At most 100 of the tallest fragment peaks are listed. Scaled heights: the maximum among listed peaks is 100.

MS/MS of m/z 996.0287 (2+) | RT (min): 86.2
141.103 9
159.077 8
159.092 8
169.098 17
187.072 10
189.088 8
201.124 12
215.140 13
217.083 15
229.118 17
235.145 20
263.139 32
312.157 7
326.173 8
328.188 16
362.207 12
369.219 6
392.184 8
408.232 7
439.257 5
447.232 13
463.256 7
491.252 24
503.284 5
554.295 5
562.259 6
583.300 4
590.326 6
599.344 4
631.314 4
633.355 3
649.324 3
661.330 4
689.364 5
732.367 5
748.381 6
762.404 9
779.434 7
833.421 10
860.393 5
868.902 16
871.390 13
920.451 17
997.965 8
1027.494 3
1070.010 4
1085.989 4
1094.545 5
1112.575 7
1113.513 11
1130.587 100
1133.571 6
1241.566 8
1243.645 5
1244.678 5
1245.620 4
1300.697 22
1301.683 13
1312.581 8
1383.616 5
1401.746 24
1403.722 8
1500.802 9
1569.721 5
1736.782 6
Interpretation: YVVEVTGLPISGSWQDLK
Confidence: firm
Theoretical neutral mass: 1990.0411 Da | Precursor mass error: +0.9 ppm | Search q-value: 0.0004 | Species: Plasmodium falciparum | Precursor neutral mass: 1990.043 Da | Residues the ladder does not order: Y1-V2, P9-I10, G12-S13, Q15-K18
Annotated peaks:
- 503.28: y4
- 689.36: y5
- 833.42: y7
- 920.45: y8
- 1130.59: y10
- 1300.70: y12
- 1401.75: y13
- 1500.80: y14
- 263.14: b2
- 362.21: b3
- 491.25: b4
- 590.33: b5
- 748.38: b7
- 1112.58: y10-H2O
- 235.15: a2
- 463.26: a4
- 159.08: TG internal
- 201.12: VT internal
- 229.12: VE internal
- 328.19: VVE internal
- 159.09: imm. W

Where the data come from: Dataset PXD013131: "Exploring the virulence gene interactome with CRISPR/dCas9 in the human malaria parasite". The specimen is from Plasmodium falciparum 3D7. The study identifies proteins associated with var virulence gene regulatory elements in Plasmodium falciparum by targeting a tagged, catalytically inactive Cas9 to var promoters or introns, cross-linking, and immunoprecipitating chromatin for label-free proteomics. A non-targeted dCas9 strain served as background control, with replicate immunoprecipitations per strain. Sample details: strain: 3D7. Protein cleavage by trypsin. The peptide ions were fragmented by HCD; the mass spectrometer was Q Exactive HF-X.